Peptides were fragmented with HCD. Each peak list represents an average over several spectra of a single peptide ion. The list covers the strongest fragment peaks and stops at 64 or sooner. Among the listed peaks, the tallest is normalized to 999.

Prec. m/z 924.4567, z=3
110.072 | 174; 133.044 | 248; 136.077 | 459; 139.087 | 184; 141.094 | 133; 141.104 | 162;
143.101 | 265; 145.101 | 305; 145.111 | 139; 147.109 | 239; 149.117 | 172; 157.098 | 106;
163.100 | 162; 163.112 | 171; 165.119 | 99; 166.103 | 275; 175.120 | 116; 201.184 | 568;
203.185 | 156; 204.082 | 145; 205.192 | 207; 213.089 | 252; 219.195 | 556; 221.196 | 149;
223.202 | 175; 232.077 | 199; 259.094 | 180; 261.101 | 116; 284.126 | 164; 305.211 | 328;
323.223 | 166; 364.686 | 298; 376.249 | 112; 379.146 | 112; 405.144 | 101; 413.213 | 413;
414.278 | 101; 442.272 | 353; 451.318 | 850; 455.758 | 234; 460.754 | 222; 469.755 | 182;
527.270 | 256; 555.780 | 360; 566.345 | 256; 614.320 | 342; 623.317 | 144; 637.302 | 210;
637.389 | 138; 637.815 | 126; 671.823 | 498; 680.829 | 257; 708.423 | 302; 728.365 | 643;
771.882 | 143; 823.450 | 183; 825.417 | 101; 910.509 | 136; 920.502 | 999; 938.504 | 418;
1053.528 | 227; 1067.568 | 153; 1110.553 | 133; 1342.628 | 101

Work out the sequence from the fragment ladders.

The precursor, m/z 924.4567 with charge state 3+, has neutral mass 2770.348 Da.

y series, C-terminal end first, starting from the mass of water plus a proton (19.018):
y1 451.318: +432.300 = K(+304.21)
y2 566.345: +115.027 = D
y3 637.389: +71.044 = A
y4 708.423: +71.034 = A
y5 823.450: +115.027 = D
y6 920.502: +97.052 = P
y7 1067.568: +147.066 = F
Step from the last y ion to MH+: 1703.79 = an unread stretch

b ladder, starting at 1.007 for a proton, read from the N-terminus:
b1 442.272: +441.265 = H with the terminal +304.21
b3 614.320: +172.048 = tentatively D + G, order unknown
b4 728.365: +114.045 = N
b5 825.417: +97.052 = P
b6 938.504: +113.087 = L/I
b7 1053.528: +115.024 = maybe D
b8 1110.553: +57.025 = G

Between the cleavages of b 1110.553 and y 1067.568, by the precursor mass: 594.24 = an unread stretch

Partial sequence: [+304.2054]-H<172.048>NPL<115.024>G<594.24>FPDAADK[+304.2054]. Each L may be isoleucine.

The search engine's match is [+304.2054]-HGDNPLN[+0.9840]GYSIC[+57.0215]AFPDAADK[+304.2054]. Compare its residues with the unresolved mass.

Gap 172.048 -> GD (172.048)
Gap 115.024 -> N[+0.9840] (115.027)
Gap 594.24 -> YSIC[+57.0215]A (594.247)
The whole peptide comes to 2770.348 Da, against 2770.348 measured.

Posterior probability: 0.99
Fragment assignments: imm. H at 110.072, imm. C(cam) at 133.044, imm. Y at 136.077, int(C[+57.0215]A-CO) at 204.082, int(PD) at 213.089, int(C[+57.0215]A) at 232.077, int(PDA) at 284.126, whole tag at 305.211, b4++ at 364.686, int(C[+57.0215]AF) at 379.146, b5++ at 413.213, a1 at 414.278, b1 at 442.272, y1 at 451.318, y6++ at 460.754, b6++ at 469.755, b7++ at 527.270, b8++ at 555.780, y2 at 566.345, b3 at 614.320, y3 at 637.389, b10-H2O++ at 671.823, b10++ at 680.829, y4 at 708.423, b4 at 728.365, y5 at 823.450, b5 at 825.417, a6 at 910.509, y6 at 920.502, b6 at 938.504, b7 at 1053.528, y7 at 1067.568, b8 at 1110.553, b10-H2O at 1342.628